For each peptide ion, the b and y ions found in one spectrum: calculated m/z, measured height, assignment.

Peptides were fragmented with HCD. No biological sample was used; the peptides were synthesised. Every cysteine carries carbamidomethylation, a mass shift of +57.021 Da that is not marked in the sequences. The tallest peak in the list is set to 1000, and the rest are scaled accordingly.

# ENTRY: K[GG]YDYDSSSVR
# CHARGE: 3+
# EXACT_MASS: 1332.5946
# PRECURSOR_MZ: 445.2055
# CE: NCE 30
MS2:
> 136.074 1000 <Y immonium>
> 175.119 270 <y1+>
> 181.113 20 <y3++>
> 224.629 40 <y4++>
> 261.121 40 <b3++>
> 268.145 40 <y5++>
> 274.187 190 <y2+>
> 361.219 860 <y3+>
> 406.208 170 <b2+>
> 407.190 80 <y7++>
> 448.251 840 <y4+>
> 521.235 670 <b3+>
> 535.283 1000 <y5+>
> 650.310 340 <y6+>
> 684.299 250 <b4+>
> 799.326 160 <b5+>
> 813.374 50 <y7+>
> 886.358 20 <b6+>
> 928.401 20 <y8+>
END

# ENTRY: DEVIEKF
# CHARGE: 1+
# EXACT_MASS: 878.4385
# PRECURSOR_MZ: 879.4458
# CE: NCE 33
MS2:
> 166.086 10 <y1+>
> 245.077 1000 <b2+>
> 423.224 460 <y3+>
> 457.229 140 <b4+>
> 635.376 20 <y5+>
> 714.367 200 <b6+>
> 764.419 10 <y6+>
END

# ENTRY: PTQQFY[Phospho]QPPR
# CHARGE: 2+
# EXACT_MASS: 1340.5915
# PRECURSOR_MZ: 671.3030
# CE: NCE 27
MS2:
> 175.119 140 <y1+>
> 199.108 150 <b2+>
> 272.172 100 <y2+>
> 327.166 240 <b3+>
> 369.224 1000 <y3+>
> 444.194 50 <y6++>
> 455.225 250 <b4+>
> 497.283 180 <y4+>
> 508.223 60 <y7++>
> 572.253 190 <y8++>
> 602.293 90 <b5+>
> 622.777 180 <y9++>
> 740.313 310 <y5+>
> 845.323 70 <b6+>
> 887.381 420 <y6+>
> 973.382 130 <b7+>
> 1015.440 100 <y7+>
> 1143.498 50 <y8+>
> 1244.546 80 <y9+>
END

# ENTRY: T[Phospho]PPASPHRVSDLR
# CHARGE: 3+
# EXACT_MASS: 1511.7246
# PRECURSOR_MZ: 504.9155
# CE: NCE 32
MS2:
> 175.119 30 <y1+>
> 288.203 600 <y2+>
> 490.275 40 <y8++>
> 533.791 50 <y9++>
> 569.310 200 <y10++>
> 617.836 1000 <y11++>
> 666.363 120 <y12++>
END

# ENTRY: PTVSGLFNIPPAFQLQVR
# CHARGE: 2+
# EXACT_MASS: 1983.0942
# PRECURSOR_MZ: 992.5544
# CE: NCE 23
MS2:
> 175.119 30 <y1+>
> 555.314 60 <b6+>
> 643.389 20 <y5+>
> 702.382 50 <b7+>
> 790.457 30 <y6+>
> 816.425 80 <b8+>
> 843.970 10 <y15++>
> 861.494 20 <y7+>
> 929.509 590 <b9+>
> 958.547 40 <y8+>
> 1055.600 1000 <y9+>
> 1168.684 60 <y10+>
> 1282.727 70 <y11+>
> 1429.795 50 <y12+>
END

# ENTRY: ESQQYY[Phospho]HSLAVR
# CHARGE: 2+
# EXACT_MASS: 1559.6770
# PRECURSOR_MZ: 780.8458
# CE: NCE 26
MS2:
> 175.119 590 <y1+>
> 274.187 290 <y2+>
> 345.140 120 <b3+>
> 345.224 520 <y3+>
> 458.309 210 <y4+>
> 463.218 40 <y7++>
> 473.199 190 <b4+>
> 544.750 130 <y8++>
> 545.341 600 <y5+>
> 608.779 370 <y9++>
> 636.262 120 <b5+>
> 672.808 350 <y10++>
> 682.399 840 <y6+>
> 716.324 710 <y11++>
> 879.292 90 <b6+>
> 925.429 900 <y7+>
> 1016.351 120 <b7+>
> 1088.492 1000 <y8+>
> 1103.383 70 <b8+>
> 1287.504 110 <b10+>
> 1386.573 170 <b11+>
END

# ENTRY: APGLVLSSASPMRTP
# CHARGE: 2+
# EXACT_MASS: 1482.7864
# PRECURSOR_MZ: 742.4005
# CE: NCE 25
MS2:
> 116.071 140 <y1+>
> 169.097 50 <b2+>
> 217.118 50 <y2+>
> 226.119 130 <b3+>
> 339.203 440 <b4+>
> 438.271 650 <b5+>
> 551.355 440 <b6+>
> 634.345 170 <b13++>
> 638.387 130 <b7+>
> 684.869 1000 <b14++>
> 706.882 250 <y14++>
> 846.414 480 <y8+>
> 933.446 830 <y9+>
> 1046.530 750 <y10+>
> 1145.598 330 <y11+>
END

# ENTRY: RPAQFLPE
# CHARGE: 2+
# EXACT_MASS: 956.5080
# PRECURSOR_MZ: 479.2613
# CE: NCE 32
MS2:
> 148.060 10 <y1+>
> 227.132 10 <b4++>
> 245.113 1000 <y2+>
> 254.161 10 <b2+>
> 358.197 10 <y3+>
> 453.257 120 <b4+>
> 600.325 380 <b5+>
> 713.409 530 <b6+>
END

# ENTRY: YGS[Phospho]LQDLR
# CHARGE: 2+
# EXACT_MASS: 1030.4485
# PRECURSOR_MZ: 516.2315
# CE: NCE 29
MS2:
> 175.119 380 <y1+>
> 221.092 240 <b2+>
> 266.148 70 <y4++>
> 288.203 1000 <y2+>
> 388.090 130 <b3+>
> 403.230 260 <y3+>
> 531.289 860 <y4+>
> 644.373 190 <y5+>
> 811.371 220 <y6+>
> 868.392 260 <y7+>
END

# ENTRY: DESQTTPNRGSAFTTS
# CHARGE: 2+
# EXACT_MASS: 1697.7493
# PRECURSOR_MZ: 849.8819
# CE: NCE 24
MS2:
> 207.098 320 <y2+>
> 245.077 190 <b2+>
> 308.145 310 <y3+>
> 332.109 70 <b3+>
> 455.214 140 <y4+>
> 460.167 100 <b4+>
> 526.251 50 <y5+>
> 561.215 230 <b5+>
> 622.779 120 <b12++>
> 662.263 180 <b6+>
> 670.304 40 <y7+>
> 684.331 50 <y13++>
> 696.313 240 <b13++>
> 727.847 100 <y14++>
> 746.837 450 <b14++>
> 797.361 170 <b15++>
> 826.405 30 <y8+>
> 1029.460 100 <b9+>
> 1037.501 1000 <y10+>
> 1086.481 40 <b10+>
> 1138.549 290 <y11+>
> 1173.513 120 <b11+>
> 1239.596 220 <y12+>
> 1244.550 230 <b12+>
> 1391.619 260 <b13+>
> 1492.666 80 <b14+>
END

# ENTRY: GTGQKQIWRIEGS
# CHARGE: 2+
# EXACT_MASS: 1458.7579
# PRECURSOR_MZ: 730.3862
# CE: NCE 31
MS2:
> 159.076 210 <b2+>
> 163.071 30 <y2+>
> 344.156 250 <b4+>
> 472.251 120 <b5+>
> 528.291 360 <b9++>
> 558.812 300 <y9++>
> 561.299 400 <y5+>
> 584.833 210 <b10++>
> 600.310 300 <b6+>
> 622.841 90 <y10++>
> 649.354 650 <b11++>
> 651.352 340 <y11++>
> 677.865 240 <b12++>
> 701.875 120 <y12++>
> 713.394 370 <b7+>
> 747.378 860 <y6+>
> 860.462 720 <y7+>
> 899.473 130 <b8+>
> 988.521 1000 <y8+>
> 1055.574 90 <b9+>
> 1116.616 440 <y9+>
> 1301.696 50 <y11+>
END